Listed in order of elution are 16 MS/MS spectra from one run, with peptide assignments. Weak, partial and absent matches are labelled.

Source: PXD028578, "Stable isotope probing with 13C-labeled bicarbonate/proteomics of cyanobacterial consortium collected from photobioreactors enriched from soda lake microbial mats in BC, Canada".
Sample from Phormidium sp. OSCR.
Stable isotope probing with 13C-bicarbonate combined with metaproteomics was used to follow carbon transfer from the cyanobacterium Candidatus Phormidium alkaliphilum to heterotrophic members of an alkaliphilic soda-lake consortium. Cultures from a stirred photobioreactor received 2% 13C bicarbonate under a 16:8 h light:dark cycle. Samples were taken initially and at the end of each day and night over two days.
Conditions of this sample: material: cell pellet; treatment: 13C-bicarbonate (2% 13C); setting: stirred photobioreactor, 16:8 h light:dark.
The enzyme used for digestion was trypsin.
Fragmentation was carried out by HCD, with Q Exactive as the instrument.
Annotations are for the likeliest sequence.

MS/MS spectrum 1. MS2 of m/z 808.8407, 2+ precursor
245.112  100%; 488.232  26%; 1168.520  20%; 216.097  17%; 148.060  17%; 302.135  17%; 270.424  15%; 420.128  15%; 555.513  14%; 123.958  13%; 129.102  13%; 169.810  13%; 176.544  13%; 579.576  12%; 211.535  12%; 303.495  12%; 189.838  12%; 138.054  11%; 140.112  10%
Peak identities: no ion series assigned
Candidate peptides: unassigned

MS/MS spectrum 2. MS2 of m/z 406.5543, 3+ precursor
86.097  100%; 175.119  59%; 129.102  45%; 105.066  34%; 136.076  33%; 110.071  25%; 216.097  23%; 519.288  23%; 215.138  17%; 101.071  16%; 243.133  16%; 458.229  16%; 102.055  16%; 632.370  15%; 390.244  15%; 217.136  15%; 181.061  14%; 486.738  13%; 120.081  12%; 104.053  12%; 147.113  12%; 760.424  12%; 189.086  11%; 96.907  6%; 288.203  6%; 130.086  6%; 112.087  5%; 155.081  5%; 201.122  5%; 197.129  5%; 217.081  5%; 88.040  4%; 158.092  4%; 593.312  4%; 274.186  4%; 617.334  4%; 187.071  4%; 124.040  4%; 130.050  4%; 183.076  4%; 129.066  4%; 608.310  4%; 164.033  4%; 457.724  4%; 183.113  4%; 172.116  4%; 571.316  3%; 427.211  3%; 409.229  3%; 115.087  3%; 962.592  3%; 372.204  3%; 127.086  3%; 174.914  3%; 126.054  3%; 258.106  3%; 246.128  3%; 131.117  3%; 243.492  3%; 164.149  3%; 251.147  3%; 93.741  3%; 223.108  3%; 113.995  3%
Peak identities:
175.119  y1 +R
390.244  y3 +SK
519.288  y4 +E
632.370  y5 +I
760.424  y6 +Q
216.097  b2 +SQ
458.229  b4 +IE
158.092  y1-NH3
372.204  y6-NH3 2+
86.097  imm(L/I)
101.071  imm(Q)
102.055  imm(E)
112.087  imm(R-NH3)
Candidate peptides:
#1 SQIEQIESKR | 90%

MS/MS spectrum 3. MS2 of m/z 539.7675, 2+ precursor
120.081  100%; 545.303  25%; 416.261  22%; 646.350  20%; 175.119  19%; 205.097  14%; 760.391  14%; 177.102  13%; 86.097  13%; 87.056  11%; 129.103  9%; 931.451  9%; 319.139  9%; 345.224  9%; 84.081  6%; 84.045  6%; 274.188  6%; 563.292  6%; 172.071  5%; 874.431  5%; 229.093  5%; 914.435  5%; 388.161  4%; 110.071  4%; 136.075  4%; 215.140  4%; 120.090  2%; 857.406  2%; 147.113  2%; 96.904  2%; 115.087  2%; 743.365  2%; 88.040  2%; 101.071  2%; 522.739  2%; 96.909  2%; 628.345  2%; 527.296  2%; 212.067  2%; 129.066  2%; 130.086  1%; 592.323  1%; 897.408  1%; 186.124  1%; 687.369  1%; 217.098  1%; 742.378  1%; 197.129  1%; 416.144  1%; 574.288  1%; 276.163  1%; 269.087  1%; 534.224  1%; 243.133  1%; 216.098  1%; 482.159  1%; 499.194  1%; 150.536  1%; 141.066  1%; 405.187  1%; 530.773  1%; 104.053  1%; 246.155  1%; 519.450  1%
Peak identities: no ion series assigned
Candidate peptides: unknown

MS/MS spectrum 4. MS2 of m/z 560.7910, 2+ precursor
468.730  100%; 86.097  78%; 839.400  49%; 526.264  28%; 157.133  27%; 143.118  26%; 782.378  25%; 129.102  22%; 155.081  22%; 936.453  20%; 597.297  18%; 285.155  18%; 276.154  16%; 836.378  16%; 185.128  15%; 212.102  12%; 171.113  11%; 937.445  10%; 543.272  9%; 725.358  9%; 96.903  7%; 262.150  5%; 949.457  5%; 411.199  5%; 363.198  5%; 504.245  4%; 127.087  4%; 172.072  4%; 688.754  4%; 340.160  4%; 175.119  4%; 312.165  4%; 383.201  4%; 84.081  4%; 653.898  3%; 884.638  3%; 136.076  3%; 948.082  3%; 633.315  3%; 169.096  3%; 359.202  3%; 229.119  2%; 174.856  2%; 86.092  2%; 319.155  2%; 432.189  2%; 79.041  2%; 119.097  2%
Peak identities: no ion series assigned
Candidate peptides: no confident match

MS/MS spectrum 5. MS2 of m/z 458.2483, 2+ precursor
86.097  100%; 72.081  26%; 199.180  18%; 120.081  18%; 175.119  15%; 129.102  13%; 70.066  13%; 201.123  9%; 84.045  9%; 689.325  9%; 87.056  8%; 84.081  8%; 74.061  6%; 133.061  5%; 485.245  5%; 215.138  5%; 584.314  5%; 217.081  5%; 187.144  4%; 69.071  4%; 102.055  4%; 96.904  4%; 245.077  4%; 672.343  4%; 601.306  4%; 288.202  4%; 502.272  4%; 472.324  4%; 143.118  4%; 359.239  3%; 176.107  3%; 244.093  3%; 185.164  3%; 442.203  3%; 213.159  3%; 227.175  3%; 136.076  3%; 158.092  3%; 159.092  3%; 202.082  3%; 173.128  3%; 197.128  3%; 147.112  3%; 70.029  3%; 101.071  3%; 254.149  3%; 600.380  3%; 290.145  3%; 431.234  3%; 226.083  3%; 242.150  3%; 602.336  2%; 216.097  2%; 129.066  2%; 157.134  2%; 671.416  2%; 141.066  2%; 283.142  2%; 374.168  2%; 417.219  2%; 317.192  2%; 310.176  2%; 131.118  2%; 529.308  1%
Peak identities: no ion series assigned
Candidate peptides: no reliable match

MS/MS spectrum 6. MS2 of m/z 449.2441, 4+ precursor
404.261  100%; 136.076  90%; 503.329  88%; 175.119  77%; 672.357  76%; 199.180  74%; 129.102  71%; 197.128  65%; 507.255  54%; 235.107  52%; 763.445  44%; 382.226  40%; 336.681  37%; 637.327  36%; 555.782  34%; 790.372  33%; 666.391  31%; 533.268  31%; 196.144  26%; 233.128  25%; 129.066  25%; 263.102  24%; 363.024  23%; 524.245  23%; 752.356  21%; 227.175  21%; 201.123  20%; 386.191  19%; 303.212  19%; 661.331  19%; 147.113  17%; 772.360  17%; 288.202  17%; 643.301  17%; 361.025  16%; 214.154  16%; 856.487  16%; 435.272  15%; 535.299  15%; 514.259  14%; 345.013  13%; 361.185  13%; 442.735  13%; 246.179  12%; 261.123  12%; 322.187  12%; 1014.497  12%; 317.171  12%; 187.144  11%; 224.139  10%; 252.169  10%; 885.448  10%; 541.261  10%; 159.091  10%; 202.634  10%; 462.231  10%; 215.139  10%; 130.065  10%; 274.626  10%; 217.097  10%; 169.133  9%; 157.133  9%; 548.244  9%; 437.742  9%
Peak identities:
175.119  y1 +R
303.212  y2 +K
404.261  y3 +T
202.634  y3 2+
503.329  y4 +V
252.169  y4 2+
666.391  y5 +Y
763.445  y6 +P
382.226  y6 2+
437.742  y7-H2O 2+
224.139  b2-H2O
772.360  b6-NH3
386.191  b6-H2O 2+
885.448  b7-NH3
442.735  b7-H2O 2+
507.255  b8-H2O 2+
555.782  b9-H2O 2+
214.154  a2
201.123  int VT
233.128  int PY-CO
261.123  int PY
514.259  int ERDI
548.244  int FERD
136.076  imm(Y)
Candidate peptides:
#1 QIFERDIEPYVTKR | 90%

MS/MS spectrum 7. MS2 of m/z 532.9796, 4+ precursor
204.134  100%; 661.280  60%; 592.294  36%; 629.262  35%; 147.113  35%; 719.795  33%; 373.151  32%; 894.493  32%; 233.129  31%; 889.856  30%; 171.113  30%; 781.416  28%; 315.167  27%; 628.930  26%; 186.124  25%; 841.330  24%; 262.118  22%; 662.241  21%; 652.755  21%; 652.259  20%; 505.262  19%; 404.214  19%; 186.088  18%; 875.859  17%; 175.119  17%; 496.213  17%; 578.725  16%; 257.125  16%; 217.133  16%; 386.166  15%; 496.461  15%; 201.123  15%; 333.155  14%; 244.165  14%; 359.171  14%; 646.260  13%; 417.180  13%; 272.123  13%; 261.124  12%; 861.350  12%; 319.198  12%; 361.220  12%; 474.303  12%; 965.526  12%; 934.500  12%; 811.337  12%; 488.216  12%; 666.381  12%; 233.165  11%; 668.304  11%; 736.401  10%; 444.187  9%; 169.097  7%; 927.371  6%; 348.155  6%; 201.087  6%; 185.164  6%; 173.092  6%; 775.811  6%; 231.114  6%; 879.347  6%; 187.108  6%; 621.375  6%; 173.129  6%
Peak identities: no ion series assigned
Candidate peptides: none found

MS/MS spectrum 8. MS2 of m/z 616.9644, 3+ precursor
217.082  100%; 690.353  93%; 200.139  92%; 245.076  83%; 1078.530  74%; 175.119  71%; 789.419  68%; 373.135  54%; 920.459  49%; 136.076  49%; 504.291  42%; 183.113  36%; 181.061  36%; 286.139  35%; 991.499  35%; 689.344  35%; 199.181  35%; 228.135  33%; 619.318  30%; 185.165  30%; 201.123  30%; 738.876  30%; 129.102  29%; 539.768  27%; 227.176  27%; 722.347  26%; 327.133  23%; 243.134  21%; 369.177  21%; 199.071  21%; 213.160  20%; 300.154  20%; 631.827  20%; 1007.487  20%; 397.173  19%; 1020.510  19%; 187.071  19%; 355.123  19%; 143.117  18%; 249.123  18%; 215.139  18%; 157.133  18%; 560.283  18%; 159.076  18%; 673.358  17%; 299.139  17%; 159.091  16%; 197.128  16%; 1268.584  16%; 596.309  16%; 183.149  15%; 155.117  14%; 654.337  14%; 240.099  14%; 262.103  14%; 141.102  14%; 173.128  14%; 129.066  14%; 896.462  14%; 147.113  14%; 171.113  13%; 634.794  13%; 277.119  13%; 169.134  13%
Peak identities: no ion series assigned
Candidate peptides: not identified

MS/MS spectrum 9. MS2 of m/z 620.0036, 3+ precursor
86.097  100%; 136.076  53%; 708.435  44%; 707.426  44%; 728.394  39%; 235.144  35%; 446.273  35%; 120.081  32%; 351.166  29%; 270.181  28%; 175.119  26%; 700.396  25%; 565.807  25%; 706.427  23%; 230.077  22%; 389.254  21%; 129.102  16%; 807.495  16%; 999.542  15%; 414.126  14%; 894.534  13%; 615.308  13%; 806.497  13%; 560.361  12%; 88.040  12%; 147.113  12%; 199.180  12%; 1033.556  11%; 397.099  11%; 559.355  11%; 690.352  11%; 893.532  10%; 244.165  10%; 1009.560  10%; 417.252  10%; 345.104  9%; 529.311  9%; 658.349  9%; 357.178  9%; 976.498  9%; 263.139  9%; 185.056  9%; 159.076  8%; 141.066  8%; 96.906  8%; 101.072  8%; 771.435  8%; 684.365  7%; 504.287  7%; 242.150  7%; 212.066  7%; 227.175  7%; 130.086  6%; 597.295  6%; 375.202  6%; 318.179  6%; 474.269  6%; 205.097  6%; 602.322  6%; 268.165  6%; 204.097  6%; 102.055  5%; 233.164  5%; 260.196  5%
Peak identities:
147.113  y1 +K
260.196  y2 +L
1033.556  y9
565.807  y10 2+ +P
615.308  b5
728.394  b6 +L
129.102  y1-H2O
130.086  y1-NH3
597.295  b5-H2O
700.396  a6
86.097  imm(L/I)
88.040  imm(D)
102.055  imm(E)
136.076  imm(Y)
Candidate peptides:
#1 LRDETLPPEEAIAYLK | 90%

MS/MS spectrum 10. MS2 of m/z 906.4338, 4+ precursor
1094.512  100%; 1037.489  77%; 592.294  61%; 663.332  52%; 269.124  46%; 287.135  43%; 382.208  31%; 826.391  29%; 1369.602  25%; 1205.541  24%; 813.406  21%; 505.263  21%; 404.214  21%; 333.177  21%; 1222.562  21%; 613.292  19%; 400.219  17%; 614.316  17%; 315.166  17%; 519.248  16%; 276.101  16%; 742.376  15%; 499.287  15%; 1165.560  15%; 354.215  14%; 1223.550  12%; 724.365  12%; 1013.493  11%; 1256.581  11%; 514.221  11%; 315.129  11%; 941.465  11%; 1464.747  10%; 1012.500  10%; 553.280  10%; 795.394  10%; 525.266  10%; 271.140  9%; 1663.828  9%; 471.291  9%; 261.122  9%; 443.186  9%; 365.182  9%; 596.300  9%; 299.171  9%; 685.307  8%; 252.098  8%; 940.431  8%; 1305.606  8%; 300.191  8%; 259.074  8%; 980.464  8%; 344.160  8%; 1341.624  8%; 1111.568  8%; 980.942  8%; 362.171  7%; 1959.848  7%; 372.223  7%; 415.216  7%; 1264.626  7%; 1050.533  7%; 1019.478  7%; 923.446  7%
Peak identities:
333.177  y3 +EGK
404.214  y4 +A
505.263  y5 +T
592.294  y6 +S
663.332  y7 +A
826.391  y8 +Y
940.431  y9 +N
1037.489  y10 +P
519.248  y10 2+
1094.512  y11 +G
1222.562  y12 +Q
315.166  y3-H2O
1019.478  y10-H2O
1205.541  y12-NH3
1012.500  b19-NH3 2+
261.122  int PY
269.124  int GPN
271.140  int AAQ
299.171  int QAV
300.191  int SLV
315.129  int DGAA
344.160  int PYT-H2O
362.171  int PYT
415.216  int SLVD
553.280  int YNKF
Candidate peptides:
#1 SQSLVDGAAQAVYNKFPYTTQMQGPNYASTAEGK | 90%

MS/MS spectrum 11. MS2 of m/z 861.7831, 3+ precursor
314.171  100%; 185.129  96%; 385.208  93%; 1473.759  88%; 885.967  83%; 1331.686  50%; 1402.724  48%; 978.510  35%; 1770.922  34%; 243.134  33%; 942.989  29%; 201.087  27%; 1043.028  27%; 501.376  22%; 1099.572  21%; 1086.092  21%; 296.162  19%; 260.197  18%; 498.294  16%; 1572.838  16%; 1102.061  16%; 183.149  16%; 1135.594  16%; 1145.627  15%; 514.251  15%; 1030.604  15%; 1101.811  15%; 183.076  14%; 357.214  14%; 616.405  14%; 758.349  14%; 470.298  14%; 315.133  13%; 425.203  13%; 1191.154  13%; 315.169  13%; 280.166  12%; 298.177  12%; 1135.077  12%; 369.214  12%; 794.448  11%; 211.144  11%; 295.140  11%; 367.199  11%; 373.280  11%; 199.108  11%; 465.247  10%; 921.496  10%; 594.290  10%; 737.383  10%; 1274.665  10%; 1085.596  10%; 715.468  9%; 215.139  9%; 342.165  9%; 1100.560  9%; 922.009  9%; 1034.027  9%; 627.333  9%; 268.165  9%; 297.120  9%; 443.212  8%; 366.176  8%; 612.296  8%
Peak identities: no ion series assigned
Candidate peptides: no peptide assigned

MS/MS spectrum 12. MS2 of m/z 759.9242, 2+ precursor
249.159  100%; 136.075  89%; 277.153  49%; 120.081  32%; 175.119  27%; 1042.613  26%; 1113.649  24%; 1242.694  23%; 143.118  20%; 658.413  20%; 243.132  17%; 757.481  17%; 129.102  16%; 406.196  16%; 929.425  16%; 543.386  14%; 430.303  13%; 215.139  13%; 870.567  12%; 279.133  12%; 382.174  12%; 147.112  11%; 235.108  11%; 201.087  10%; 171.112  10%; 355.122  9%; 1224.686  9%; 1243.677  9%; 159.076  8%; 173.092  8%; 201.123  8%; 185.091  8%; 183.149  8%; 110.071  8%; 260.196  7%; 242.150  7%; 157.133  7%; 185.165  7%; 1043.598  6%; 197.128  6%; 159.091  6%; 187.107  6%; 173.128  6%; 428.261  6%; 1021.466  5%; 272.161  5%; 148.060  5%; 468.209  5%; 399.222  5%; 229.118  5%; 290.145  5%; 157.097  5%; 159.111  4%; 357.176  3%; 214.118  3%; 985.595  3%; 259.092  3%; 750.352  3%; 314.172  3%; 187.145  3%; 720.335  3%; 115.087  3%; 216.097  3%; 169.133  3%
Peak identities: no ion series assigned
Candidate peptides: no confident match

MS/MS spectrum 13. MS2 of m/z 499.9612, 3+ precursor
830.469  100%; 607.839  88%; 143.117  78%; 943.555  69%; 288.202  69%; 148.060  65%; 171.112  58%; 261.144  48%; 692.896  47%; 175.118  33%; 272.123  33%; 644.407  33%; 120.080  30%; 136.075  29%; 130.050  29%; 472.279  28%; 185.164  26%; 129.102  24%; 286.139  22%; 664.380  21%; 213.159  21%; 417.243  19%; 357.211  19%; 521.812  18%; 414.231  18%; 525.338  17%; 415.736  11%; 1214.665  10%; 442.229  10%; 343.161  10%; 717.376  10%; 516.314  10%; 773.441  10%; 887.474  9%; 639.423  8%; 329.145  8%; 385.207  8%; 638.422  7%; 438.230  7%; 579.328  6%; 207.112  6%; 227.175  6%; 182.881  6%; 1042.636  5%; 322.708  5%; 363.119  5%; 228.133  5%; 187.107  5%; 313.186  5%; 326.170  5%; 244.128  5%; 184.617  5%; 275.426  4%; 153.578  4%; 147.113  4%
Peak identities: no ion series assigned
Candidate peptides: not identified

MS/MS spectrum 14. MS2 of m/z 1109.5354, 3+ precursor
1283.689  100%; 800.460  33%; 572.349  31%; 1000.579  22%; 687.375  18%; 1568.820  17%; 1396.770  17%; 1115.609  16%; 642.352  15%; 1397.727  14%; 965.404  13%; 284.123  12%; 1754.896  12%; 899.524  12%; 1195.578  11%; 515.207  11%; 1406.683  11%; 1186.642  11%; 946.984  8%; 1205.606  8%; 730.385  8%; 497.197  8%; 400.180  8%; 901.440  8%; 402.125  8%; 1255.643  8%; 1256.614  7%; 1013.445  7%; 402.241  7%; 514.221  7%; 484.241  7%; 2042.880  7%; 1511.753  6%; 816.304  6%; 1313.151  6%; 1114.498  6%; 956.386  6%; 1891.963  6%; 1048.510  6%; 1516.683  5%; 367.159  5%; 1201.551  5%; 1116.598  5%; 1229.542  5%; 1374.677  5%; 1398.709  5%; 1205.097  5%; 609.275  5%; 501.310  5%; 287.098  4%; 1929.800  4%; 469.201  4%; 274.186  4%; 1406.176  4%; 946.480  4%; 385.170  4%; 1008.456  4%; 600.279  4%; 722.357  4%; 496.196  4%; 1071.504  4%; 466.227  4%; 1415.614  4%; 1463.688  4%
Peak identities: no ion series assigned
Candidate peptides: unassigned

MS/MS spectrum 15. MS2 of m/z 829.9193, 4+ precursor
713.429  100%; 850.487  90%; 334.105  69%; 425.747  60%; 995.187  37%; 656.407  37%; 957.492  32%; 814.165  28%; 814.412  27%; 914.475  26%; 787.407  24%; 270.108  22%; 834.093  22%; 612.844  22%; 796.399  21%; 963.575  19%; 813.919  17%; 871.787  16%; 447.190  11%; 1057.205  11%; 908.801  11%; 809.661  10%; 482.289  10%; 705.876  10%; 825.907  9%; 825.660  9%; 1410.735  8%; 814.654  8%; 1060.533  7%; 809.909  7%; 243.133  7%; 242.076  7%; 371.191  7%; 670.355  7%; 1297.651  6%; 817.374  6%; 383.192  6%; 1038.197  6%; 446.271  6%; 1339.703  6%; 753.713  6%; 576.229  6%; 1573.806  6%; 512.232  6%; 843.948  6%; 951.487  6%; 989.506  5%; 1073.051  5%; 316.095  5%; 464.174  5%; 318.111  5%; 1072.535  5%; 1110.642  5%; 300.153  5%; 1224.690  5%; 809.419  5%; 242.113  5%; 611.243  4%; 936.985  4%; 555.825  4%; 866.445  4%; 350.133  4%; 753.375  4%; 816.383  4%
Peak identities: no ion series assigned
Candidate peptides: no confident match

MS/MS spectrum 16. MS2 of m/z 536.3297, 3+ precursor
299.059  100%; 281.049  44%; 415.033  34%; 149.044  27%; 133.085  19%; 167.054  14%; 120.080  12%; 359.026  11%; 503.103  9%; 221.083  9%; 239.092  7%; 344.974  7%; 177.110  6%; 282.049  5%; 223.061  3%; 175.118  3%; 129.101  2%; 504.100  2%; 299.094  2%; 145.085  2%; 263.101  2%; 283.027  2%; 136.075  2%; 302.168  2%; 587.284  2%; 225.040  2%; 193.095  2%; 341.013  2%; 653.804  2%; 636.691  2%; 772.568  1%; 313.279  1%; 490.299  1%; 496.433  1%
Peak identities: no ion series assigned
Candidate peptides: no confident match